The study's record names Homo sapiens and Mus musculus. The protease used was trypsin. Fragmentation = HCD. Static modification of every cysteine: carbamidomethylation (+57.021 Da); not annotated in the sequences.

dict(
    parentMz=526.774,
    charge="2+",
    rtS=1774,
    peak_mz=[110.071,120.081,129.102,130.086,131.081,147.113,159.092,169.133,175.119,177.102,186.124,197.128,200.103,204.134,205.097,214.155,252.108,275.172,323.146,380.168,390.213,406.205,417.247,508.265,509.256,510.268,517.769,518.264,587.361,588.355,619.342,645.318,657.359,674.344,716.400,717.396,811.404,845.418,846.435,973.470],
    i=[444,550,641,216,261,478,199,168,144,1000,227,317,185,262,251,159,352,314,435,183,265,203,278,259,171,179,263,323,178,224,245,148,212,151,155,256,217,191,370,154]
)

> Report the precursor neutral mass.
The value is 1051.533 Da, the product of (m/z − 1.00728) and 2.

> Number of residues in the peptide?
Its length is 8 residues.

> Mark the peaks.
ion	m/z
y1 +K	147.113
y2 +G	204.134
y3 +W	390.213
y5 +FH	674.344
y6 +H	811.404
y6^2+	406.205
y1-H2O	129.102
y1-NH3	130.086
y2-H2O	186.124
b4-H2O	508.265
b4-NH3	509.256
b5-H2O	645.318
a2	214.155
parent-H2O^2+	517.769
parent-NH3^2+	518.264
immonium H	110.071
immonium F	120.081
immonium W	159.092

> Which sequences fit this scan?
QLHFHWGK - 0.99

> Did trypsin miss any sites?
Zero missed sites.